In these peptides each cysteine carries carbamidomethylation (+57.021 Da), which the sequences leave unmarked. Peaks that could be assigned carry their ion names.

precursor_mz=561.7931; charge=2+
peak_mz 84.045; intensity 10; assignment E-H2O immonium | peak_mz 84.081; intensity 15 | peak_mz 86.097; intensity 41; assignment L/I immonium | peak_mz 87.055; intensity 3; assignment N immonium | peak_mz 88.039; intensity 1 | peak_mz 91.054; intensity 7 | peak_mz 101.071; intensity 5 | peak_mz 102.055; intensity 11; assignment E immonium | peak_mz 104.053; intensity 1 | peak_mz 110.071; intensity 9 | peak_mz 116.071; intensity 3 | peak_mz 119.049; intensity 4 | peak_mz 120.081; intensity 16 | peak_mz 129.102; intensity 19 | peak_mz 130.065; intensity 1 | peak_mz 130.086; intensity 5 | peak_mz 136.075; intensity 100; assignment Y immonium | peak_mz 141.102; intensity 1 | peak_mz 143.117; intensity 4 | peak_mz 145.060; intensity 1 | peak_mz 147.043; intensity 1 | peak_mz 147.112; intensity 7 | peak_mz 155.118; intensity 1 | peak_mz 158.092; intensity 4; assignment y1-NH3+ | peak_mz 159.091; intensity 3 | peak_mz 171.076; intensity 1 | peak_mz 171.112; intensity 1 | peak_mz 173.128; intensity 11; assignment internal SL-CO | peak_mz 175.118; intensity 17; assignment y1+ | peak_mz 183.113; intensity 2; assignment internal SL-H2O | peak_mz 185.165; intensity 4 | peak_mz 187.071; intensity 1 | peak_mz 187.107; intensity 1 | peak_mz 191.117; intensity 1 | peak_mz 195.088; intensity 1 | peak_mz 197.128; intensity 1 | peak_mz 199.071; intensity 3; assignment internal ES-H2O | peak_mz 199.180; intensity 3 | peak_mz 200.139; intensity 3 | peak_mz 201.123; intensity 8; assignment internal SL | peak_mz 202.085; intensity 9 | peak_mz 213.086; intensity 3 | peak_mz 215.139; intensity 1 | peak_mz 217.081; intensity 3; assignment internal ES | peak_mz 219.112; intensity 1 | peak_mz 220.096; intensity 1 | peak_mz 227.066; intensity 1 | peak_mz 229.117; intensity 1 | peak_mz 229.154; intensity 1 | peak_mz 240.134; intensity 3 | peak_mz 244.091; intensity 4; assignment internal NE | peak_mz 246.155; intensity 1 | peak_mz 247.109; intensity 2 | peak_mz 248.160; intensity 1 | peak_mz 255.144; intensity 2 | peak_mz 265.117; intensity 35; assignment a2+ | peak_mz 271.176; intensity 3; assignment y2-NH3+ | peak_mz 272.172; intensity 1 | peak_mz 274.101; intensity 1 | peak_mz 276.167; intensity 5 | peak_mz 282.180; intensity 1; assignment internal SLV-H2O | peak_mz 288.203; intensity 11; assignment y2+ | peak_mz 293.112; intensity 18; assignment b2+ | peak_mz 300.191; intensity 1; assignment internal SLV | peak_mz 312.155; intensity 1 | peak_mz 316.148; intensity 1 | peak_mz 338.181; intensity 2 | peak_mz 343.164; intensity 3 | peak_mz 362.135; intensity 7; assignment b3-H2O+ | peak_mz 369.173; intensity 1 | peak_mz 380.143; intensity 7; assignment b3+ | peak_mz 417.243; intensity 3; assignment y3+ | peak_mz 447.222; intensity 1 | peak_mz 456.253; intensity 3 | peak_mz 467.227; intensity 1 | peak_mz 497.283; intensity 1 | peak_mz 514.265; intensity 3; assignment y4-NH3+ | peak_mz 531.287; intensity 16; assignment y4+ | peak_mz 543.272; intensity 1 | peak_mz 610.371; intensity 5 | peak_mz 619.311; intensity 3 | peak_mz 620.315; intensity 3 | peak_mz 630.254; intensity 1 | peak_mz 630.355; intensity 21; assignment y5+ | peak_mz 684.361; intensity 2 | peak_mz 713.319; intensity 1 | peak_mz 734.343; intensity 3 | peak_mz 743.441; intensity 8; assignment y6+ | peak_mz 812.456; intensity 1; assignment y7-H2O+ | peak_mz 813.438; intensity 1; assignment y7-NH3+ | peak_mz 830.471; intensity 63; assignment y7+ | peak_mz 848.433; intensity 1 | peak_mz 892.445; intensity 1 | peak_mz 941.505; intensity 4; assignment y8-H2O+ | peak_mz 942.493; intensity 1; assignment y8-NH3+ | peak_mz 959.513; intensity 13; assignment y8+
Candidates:
1) YESLVNELR (high, 99%)
Modifications: none; Monoisotopic mass: 1121.5717 Da; Mass error: -0.0 ppm; Intensity explained: 69%; From protein: AMP deaminase 2 (MEDL_34808, A0A8S3SWV5); Precursor neutral mass: 1121.572 Da

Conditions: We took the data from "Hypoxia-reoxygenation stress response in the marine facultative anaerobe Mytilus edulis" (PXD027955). The specimen is from Mytilus edulis. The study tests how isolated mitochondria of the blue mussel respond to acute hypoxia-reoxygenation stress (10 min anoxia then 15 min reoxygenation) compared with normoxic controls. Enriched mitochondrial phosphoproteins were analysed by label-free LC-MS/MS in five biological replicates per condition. Conditions of this sample: material: digestive gland mitochondria; extract: phosphoprotein enrichment; treatment: hypoxia-reoxygenation (10 min anoxia, 15 min reoxygenation). Peptides were generated by digestion with trypsin. The experiment used Q Exactive as its mass spectrometer.